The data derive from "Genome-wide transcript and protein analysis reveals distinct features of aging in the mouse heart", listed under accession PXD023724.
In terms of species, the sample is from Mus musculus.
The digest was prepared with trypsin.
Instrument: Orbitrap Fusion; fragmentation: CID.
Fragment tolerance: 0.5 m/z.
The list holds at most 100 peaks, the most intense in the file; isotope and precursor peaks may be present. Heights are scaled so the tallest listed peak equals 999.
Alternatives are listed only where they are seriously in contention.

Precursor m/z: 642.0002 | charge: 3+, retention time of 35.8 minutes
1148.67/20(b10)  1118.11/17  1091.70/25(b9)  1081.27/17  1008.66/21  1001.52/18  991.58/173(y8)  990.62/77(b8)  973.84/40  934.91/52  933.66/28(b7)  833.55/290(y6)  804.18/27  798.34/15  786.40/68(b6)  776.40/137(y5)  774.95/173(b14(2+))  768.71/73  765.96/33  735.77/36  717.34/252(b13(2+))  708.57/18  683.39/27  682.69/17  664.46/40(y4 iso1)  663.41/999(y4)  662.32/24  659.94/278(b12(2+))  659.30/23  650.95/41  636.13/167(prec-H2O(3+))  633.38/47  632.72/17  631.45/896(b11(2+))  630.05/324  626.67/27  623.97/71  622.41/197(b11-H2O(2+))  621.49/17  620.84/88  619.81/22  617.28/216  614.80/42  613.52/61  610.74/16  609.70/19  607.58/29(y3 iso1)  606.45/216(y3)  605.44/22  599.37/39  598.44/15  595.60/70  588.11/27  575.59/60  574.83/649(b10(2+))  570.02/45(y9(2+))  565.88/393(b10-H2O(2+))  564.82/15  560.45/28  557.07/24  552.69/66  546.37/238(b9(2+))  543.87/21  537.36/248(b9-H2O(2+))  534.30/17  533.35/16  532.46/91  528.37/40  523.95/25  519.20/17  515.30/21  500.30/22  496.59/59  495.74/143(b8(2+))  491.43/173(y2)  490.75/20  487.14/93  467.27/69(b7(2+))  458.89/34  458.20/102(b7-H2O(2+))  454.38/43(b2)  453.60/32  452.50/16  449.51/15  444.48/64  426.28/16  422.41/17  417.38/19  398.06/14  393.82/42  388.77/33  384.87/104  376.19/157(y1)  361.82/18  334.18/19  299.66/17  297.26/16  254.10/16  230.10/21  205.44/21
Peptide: (+229.16)-SHSGSTFGTGLGDDK(+229.16) 0.99
Modified residues: a TMT 6/10/11-plex tag on the N-terminus and a TMT 6/10/11-plex tag on K15 | Monoisotopic mass: 1922.9740 Da | Matched intensity: 69% | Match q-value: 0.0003 | Species: Mus musculus | Observed mass: 1922.979 Da